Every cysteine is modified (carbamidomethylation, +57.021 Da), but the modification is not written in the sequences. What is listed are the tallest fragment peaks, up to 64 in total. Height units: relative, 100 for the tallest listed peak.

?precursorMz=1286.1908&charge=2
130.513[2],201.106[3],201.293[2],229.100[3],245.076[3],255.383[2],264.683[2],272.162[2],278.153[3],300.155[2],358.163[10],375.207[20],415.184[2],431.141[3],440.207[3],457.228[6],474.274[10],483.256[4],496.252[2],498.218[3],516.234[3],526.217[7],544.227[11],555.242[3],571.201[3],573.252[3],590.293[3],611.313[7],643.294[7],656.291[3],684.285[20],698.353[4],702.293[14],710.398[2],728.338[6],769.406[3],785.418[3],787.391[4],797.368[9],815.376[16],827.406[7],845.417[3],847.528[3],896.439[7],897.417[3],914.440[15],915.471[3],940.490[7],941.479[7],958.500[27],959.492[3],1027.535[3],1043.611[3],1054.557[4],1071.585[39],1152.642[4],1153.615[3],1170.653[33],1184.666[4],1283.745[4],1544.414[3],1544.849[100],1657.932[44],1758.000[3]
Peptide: SAIGEDELVLPATVNQSFIIVPMK
Certainty: highly likely
Theoretical neutral mass: 2570.3666 Da
Precursor mass error: +0.2 ppm
Matched intensity: 57%
From protein: ATP-dependent RNA helicase (LOC113492530, A0A7E5VC45)
Precursor neutral mass: 2570.367 Da
Peak assignments: 1544.849 -> y14; 1657.932 -> y15; 375.207 -> y3; 684.285 -> b7-H2O; 815.376 -> b8; 914.440 -> b9; 702.293 -> b7; 474.274 -> y4; 358.163 -> internal DEL; 797.368 -> b8-H2O; 896.439 -> b9-H2O; 611.313 -> internal PATVNQ; 457.228 -> internal DELV; 483.256 -> internal PATVN; 555.242 -> b6-H2O; 1027.535 -> b10; 431.141 -> internal GEDE; 229.100 -> internal PM; 573.252 -> b6; 201.106 -> internal PM-CO; 278.153 -> y2; 245.076 -> internal ED; 300.155 -> internal IGE; 415.184 -> internal IGED; 272.162 -> b3

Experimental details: The study covers Spodoptera frugiperda and Trichoplusia ni. The sample: strain: High Five; material: cells; extract: tryptic peptides, high pH reversed-phase prefractionated; method: MaxQuant Andromeda peak list, HCD FTMS. Proteins were digested with trypsin. Peaks come from MaxQuant's processed lists, in which most multiply charged fragments are given as 1+.